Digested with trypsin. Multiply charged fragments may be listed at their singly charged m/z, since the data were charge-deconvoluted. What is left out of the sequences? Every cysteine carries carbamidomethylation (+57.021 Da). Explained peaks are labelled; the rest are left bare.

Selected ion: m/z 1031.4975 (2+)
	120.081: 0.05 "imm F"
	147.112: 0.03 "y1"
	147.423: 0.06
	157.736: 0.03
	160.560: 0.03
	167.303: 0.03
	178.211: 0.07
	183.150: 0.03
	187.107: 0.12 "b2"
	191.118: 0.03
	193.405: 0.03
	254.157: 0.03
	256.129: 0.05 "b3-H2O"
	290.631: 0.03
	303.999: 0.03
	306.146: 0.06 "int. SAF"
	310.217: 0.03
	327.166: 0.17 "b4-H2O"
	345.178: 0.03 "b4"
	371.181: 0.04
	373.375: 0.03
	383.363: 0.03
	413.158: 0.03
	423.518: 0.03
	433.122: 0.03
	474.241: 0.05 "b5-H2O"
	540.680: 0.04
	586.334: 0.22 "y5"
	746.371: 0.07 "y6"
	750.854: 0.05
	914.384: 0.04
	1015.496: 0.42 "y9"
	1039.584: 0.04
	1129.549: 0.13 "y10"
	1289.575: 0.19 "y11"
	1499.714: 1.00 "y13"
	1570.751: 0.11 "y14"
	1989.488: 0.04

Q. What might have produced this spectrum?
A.
* SVSAFAPICNPTACPWGVK: 99%

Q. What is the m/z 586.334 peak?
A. The signal at m/z 586.334 corresponds to y5, namely the last 5 residues (PWGVK), charge 1+.

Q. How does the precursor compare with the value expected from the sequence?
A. Calculated m/z 1031.4979 implies an error of -0.4 ppm.

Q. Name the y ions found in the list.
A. y1, y5, y6, y9, y10, y11, y13 and y14.